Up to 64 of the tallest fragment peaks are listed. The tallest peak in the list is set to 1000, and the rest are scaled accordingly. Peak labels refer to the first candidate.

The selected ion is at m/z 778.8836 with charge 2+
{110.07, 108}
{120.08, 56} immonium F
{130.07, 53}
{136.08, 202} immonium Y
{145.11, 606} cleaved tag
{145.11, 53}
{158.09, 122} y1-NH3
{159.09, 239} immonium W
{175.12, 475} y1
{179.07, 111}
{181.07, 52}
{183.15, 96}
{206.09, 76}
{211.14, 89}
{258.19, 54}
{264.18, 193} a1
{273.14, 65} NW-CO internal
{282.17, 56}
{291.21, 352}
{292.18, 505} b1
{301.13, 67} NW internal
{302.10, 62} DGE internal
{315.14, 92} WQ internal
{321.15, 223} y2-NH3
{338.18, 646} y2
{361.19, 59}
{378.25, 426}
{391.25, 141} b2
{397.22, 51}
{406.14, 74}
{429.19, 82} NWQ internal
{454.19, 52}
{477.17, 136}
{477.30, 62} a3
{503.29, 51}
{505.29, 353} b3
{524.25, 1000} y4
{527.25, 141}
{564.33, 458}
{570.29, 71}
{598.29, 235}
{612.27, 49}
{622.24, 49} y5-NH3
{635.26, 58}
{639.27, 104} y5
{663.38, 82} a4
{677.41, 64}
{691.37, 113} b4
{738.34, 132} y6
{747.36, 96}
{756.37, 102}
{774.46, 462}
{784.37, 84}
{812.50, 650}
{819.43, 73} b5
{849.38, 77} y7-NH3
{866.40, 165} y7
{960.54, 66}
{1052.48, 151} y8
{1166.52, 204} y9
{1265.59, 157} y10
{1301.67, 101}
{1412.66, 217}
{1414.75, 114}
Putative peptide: [iTRAQ4plex]-FVNWQVDGEYR (confidence 99%)
PTMs: an iTRAQ 4-plex tag on the N-terminus; Molecular formula: C69[13C]3H101N18[15N]O20; Mass error: -0.9 ppm; Matched intensity: 57%; Bonds covered: 9 of 10; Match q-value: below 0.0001; From protein: Mitochondrial import receptor subunit TOM40 homolog (Tomm40, Q9QYA2); Organism: Mus musculus; Order taken from the database: G8-E9

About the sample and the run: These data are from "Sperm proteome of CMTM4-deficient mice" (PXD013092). Taxon: Mus musculus. Pooled sperm proteins reduced with DTT, alkylated with iodoacetamide, trypsin digested overnight, iTRAQ labelled; analysed on a Q Exactive. Sample conditions: material: sperm; itraq mix: Cmtm4 knockout and wild type. Digestion protease: trypsin. The measurements were made on Q Exactive.